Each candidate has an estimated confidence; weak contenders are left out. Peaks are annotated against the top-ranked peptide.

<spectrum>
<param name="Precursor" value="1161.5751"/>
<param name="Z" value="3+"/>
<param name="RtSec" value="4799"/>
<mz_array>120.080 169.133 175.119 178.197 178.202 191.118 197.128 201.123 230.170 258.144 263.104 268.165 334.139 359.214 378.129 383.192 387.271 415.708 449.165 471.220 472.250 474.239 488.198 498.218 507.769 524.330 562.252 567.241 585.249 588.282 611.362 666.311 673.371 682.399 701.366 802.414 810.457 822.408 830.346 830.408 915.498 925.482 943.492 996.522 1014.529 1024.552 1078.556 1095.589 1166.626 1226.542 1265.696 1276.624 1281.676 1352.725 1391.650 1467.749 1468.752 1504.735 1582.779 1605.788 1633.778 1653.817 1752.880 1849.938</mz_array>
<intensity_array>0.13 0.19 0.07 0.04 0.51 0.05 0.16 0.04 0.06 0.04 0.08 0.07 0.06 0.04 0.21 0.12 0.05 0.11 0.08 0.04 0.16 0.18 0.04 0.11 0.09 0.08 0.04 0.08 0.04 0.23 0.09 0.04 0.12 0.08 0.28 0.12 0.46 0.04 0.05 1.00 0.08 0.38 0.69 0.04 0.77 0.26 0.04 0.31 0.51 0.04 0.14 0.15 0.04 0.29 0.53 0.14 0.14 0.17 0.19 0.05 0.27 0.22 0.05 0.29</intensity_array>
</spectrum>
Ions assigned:
- 830.408: b5+
- 1014.529: b7+
- 943.492: b6+
- 1391.650: b10+
- 1166.626: y11+
- 810.457: y7+
- 925.482: y8+
- 1095.589: y10+
- 1352.725: y13+
- 1849.938: y18+
- 701.366: b4+
- 1633.778: b12+
- 1024.552: y9+
- 588.282: b3+
- 1653.817: y16+
- 378.129: FDD internal
- 1582.779: y15+
- 169.133: PV-CO internal
- 474.239: b2+
- 1504.735: b11+
- 197.128: PV internal
- 1276.624: b9+
- 1468.752: y14+ isotope
- 1467.749: y14+
- 1265.696: y12+
- 120.080: imm(F)
- 383.192: PVAD internal
- 802.414: a5+
- 673.371: a4+
- 498.218: PVADD internal
- 611.362: y5+
- 682.399: y6+
- 915.498: a6+
- 524.330: y4+
- 449.165: AFDD internal
- 263.104: FD internal
- 268.165: PVA internal
- 175.119: y1+
- 334.139: AFD internal
- 230.170: tag ion
- 1752.880: y17+
- 1605.788: a12+
- 387.271: y3+
- 359.214: b1+
- 585.249: PVADDS internal
- 996.522: b7-H2O+
- 1078.556: y10-NH3+
- 258.144: SVA internal
Potential peptides:
  (tmt)-EDNIELAFDDLEPVADDSVAAVDQASHLVR, probability 0.99
Modifications: a TMT 6/10/11-plex tag on the N-terminus
Molecular formula: C147[13C]4H237N38[15N]O55
Calculated mass: 3481.7052 Da
Error: -0.5 ppm
Cleavages seen: 27 of 29
Residues whose order the peaks leave open: F8-D9, L28-V29

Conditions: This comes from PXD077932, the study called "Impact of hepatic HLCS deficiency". Sample source (organism): Mus musculus. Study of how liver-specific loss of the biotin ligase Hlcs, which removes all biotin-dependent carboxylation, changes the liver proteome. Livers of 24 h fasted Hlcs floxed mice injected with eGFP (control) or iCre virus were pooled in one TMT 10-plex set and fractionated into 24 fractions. Experimental condition: run type: fraction series; material: liver; genotype: Hlcs floxed; time: 24 h fasted; tmt mix: eGFP-injected control and iCre-injected Hlcs liver knockout; fraction: 23. Proteins were cut into peptides with trypsin. Instrument used: Orbitrap Fusion Lumos. Fragmentation used: HCD.